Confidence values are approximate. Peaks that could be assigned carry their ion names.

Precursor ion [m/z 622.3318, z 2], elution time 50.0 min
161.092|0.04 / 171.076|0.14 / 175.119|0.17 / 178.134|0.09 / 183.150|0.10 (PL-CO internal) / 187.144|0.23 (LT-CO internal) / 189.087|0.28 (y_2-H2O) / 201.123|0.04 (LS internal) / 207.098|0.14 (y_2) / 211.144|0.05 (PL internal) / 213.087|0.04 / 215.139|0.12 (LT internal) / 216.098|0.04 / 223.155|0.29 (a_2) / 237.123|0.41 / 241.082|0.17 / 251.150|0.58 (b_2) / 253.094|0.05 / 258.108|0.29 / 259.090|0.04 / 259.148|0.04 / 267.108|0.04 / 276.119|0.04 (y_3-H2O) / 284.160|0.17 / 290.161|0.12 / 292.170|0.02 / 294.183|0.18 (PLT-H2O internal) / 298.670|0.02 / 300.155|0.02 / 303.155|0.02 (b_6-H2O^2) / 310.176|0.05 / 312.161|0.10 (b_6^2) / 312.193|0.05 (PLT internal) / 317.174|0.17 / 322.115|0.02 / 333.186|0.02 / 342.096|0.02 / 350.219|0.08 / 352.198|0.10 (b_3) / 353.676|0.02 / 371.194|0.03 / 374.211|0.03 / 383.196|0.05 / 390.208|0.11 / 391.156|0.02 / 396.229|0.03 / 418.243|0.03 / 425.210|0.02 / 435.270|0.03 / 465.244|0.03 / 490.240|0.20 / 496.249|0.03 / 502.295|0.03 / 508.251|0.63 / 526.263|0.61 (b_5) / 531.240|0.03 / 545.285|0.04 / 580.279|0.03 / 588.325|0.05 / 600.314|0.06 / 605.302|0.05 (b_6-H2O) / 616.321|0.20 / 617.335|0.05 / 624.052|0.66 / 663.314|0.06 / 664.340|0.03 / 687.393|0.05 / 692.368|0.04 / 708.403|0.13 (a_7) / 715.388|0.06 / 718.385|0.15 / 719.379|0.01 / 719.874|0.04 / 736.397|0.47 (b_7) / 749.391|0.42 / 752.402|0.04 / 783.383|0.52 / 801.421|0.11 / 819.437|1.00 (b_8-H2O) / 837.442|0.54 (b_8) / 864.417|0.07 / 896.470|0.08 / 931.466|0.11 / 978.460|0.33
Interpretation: HLTSSPLTLSTS (50%); else HLTSSPITLSTS (50%)

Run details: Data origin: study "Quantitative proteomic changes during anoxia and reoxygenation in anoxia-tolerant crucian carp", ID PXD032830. Conditions of this sample: organism: Carassius carassius. The proteins were cleaved with trypsin. Recorded on Q Exactive.